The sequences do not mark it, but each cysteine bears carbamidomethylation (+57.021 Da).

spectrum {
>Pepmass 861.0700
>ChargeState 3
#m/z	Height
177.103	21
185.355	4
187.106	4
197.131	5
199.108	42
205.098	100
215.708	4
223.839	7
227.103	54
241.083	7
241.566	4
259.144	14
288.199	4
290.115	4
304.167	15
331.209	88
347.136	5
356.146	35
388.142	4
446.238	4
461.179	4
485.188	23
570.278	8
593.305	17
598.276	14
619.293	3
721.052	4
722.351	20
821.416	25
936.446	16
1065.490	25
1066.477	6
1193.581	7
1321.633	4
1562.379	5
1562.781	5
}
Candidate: FGVPEEELTEEQKEDVEFDGVR (almost certain, 99%)
Cleavages seen: 11 of 21
From protein: t-SNARE coiled-coil homology domain-containing protein (SMACR_04876, A0A8S9A140)
Location: 181-202
Organism: Sordaria macrospora
Ion assignments: b2 at 205.098; y3 at 331.209; internal-PE at 227.103; internal-PE-CO at 199.108; internal-PEE at 356.146; y7 at 821.416; y9 at 1065.490; internal-PEEE at 485.188; a2 at 177.103; y6 at 722.351; y5 at 593.305; y8 at 936.446; b3 at 304.167; internal-PEEEL at 598.276; y10 at 1193.581; internal-VP at 197.131; y11 at 1321.633; y4 at 446.238

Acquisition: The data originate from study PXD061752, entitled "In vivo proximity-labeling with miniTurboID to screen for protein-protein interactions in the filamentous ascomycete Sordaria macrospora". Taxonomy: Sordaria macrospora. Sample details: material: mycelium, biotin affinity-enriched proteins; medium: Biomalt maize medium. Protein digestion was performed with trypsin. Data were collected on Q Exactive HF. Peaks come from MaxQuant's processed lists, in which most multiply charged fragments are given as 1+.